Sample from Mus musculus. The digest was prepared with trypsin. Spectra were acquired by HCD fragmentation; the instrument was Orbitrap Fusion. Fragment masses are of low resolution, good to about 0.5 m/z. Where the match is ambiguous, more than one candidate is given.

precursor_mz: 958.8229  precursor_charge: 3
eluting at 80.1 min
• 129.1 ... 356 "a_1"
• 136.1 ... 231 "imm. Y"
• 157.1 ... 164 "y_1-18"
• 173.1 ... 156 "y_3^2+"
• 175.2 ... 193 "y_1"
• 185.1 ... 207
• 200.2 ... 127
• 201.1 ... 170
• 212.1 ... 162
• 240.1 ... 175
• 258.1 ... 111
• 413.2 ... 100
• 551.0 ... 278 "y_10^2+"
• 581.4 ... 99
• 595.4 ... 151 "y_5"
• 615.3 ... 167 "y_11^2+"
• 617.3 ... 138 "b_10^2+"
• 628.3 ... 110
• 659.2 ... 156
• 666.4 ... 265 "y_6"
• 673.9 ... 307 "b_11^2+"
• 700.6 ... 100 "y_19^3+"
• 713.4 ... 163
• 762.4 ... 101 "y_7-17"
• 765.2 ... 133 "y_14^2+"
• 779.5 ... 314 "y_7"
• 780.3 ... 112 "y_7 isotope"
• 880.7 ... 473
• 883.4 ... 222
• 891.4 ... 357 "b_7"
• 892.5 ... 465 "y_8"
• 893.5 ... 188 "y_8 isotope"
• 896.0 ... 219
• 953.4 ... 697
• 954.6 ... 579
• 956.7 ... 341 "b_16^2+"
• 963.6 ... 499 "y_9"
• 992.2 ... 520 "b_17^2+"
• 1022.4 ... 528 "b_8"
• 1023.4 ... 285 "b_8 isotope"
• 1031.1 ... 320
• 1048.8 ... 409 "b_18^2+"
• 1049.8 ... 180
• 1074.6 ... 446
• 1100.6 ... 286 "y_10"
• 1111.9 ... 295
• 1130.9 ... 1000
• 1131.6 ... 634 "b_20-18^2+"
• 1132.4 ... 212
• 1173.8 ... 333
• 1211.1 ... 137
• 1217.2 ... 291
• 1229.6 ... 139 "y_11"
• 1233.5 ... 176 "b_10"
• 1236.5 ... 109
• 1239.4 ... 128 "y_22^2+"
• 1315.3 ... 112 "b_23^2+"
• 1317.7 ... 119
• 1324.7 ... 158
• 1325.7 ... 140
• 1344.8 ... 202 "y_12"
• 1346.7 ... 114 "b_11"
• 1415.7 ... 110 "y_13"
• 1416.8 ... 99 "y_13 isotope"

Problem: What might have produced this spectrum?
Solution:
1. RLQYSQDMPNLLADEHALIASYVAR [confident, 99%]

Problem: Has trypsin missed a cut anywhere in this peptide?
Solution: Number missed: 1, directly after R1.

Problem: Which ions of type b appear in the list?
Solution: b7, b8, b10, b11, b16, b17, b18 and b23.